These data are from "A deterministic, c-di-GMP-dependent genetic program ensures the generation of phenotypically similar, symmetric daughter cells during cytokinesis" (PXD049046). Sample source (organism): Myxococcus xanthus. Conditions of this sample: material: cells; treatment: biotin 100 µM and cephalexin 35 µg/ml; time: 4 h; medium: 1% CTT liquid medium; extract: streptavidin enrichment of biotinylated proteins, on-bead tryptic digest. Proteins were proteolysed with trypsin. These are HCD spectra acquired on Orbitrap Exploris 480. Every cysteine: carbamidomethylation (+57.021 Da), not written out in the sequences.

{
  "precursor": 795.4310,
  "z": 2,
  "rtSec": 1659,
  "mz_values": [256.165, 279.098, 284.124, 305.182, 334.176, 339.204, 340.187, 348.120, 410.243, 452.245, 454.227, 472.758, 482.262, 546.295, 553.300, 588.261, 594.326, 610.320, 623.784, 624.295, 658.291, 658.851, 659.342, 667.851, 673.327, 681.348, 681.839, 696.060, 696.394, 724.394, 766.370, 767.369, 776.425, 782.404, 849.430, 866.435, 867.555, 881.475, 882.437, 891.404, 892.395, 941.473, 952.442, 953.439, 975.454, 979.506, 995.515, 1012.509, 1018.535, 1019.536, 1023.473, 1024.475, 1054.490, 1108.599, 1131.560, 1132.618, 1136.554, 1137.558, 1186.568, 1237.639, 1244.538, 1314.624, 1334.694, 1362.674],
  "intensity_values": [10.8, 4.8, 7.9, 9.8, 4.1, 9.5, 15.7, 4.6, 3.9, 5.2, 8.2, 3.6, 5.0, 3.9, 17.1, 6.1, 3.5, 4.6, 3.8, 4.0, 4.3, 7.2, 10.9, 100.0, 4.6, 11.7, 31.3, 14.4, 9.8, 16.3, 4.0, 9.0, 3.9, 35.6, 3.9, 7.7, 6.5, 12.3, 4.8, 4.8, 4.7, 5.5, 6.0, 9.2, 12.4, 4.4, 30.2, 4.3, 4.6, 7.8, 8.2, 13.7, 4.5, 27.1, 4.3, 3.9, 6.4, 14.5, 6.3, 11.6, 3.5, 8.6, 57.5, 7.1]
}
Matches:
1. AALPELNVTQTFTGK [99%]
Chemical formula: C71H116N18O23
Monoisotopic mass: 1588.8461 Da
Error: +0.9 ppm
Matched intensity: 55%
Observed mass: 1588.847 Da
Peak labels: 667.851 (y12 2+); 1334.694 (y12); 782.404 (y7); 995.515 (y9); 1108.599 (y10); 553.300 (y5); 724.394 (y13 2+); 340.187 (internal LPE); 881.475 (y8); 1237.639 (y11); 659.342 (y12-NH3 2+); 256.165 (b3); 305.182 (y3); 454.227 (internal PELN); 658.851 (y12-H2O 2+); 452.245 (y4); 482.262 (b5); 610.320 (y11-H2O 2+); 546.295 (y10-NH3 2+)